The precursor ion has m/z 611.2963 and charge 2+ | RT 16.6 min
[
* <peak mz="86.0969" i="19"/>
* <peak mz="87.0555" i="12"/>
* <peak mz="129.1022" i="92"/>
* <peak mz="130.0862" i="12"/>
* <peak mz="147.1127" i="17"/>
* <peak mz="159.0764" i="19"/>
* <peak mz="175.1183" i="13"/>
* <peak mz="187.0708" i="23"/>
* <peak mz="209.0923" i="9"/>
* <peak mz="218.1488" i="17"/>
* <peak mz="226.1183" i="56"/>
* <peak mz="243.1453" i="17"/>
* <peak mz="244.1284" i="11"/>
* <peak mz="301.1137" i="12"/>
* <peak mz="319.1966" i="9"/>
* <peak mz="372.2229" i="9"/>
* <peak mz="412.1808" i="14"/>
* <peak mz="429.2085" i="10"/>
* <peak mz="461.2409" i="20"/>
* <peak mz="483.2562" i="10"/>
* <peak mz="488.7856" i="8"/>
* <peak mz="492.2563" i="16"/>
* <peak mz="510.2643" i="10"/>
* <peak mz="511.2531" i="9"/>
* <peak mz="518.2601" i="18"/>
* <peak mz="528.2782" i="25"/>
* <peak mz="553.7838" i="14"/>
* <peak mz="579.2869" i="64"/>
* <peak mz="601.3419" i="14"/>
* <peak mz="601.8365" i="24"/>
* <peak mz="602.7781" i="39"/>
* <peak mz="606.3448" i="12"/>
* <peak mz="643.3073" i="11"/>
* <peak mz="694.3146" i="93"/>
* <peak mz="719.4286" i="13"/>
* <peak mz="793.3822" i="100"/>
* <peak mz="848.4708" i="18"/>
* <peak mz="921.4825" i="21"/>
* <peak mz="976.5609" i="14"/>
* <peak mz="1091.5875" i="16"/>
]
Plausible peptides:
* DANKVDSGPYR (almost certain)
Molecular formula: C51H80N16O19 | Precursor error: -0.4 ppm | Matched intensity: 60% | Backbone bonds with an ion: 8 of 10 | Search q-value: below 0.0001 | Observed mass: 1220.578 Da | Residues the ladder does not order: G8-Y10
Identified fragments:
| m/z | ion |
|---|---|
| 87.0555 | imm N |
| 159.0764 | a2 |
| 175.1183 | y1 |
| 187.0708 | b2 |
| 243.1453 | int NK |
| 301.1137 | b3 |
| 412.1808 | b4-NH3 |
| 429.2085 | b4 |
| 461.2409 | y8^2 |
| 492.2563 | y4 |
| 510.2643 | b5-H2O |
| 511.2531 | b5-NH3 |
| 518.2601 | y9^2 |
| 528.2782 | b5 |
| 553.7838 | y10^2 |
| 579.2869 | y5 |
| 602.7781 | parent-NH3^2 |
| 643.3073 | b6 |
| 694.3146 | y6 |
| 793.3822 | y7 |
| 921.4825 | y8 |
Likely also present: KDKELSSLTAK, charge 2, m/z 610.35; its peaks: y1 147.1127, y2 218.1488, b2 244.1284, y3 319.1966, b3 372.2229, y6 606.3448, y7 719.4286, y8 848.4708, y9 976.5609, y10 1091.5875

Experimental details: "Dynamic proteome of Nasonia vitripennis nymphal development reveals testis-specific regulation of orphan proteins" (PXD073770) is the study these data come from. Material from Nasonia vitripennis was analysed. Digestion: trypsin. Recorded on Q Exactive HF.